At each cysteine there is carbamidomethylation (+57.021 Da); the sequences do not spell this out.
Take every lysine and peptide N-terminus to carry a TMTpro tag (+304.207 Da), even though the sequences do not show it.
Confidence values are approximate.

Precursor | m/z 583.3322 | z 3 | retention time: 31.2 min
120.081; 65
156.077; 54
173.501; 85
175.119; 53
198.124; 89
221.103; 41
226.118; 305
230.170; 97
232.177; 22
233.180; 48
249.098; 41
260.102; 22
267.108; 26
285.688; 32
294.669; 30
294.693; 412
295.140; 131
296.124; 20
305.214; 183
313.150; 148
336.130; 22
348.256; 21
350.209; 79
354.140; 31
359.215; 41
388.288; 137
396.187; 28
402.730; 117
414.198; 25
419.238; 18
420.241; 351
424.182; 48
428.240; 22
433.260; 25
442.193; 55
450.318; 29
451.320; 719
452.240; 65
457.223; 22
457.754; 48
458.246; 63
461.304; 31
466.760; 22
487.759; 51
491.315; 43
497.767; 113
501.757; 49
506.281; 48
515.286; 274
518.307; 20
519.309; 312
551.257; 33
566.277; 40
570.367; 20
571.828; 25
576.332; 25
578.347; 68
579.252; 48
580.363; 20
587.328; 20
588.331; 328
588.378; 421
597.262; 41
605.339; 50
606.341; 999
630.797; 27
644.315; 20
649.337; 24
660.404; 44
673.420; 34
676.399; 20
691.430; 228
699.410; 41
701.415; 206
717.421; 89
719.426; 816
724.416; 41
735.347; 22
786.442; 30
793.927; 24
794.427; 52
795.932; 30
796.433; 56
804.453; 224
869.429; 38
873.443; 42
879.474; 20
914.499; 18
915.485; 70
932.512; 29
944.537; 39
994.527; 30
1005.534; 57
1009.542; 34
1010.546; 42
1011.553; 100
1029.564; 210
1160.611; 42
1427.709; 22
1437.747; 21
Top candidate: DVSLPQSEHK [confident]
PTMs: only the fixed ones; Elemental formula: C64[13C]14H128N16[15N]4O24; Calculated monoisotopic mass: 1746.9761 Da; Cleavages seen: 9 of 9; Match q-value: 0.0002; From protein: Ganglioside-induced differentiation-associated protein 1-like 1 (Gdap1l1, B4F774); Position in protein: 87-96; Protein's organism: Rattus norvegicus; Precursor neutral mass: 1746.975 Da; Residues whose order the peaks leave open: none
Matched peaks: y1 at 451.320; y2 at 588.378; y2^2 at 294.693; y3 at 717.421; y3^2 at 359.215; y4 at 804.453; y4^2 at 402.730; y5 at 932.512; y5^2 at 466.760; y6 at 1029.564; y6^2 at 515.286; y7^2 at 571.828; b1 at 420.241; b2 at 519.309; b3 at 606.341; b4 at 719.426; b6 at 944.537; b8 at 1160.611; b9^2 at 649.337; y2-H2O at 570.367; y3-H2O at 699.410; y3-H2O^2 at 350.209; y4-H2O at 786.442; y5-H2O at 914.499; y5-NH3 at 915.485; y5-H2O^2 at 457.754; y5-NH3^2 at 458.246; y6-H2O at 1011.553; y6-H2O^2 at 506.281; b3-H2O at 588.331; b4-H2O at 701.415; a2 at 491.315; a3 at 578.347; a4 at 691.430; PQ-CO internal at 198.124; PQ internal at 226.118; EH-H2O internal at 249.098; EH internal at 267.108; PQS-H2O internal at 295.140; PQS internal at 313.150; SEH-H2O internal at 336.130; SEH internal at 354.140; PQSE internal at 442.193; PQSEH internal at 579.252; tag ion at 305.214

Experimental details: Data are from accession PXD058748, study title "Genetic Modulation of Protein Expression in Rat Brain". Sample from Rattus norvegicus. Cleaved with trypsin. The peptide ions were fragmented by HCD; the mass spectrometer was Orbitrap Fusion.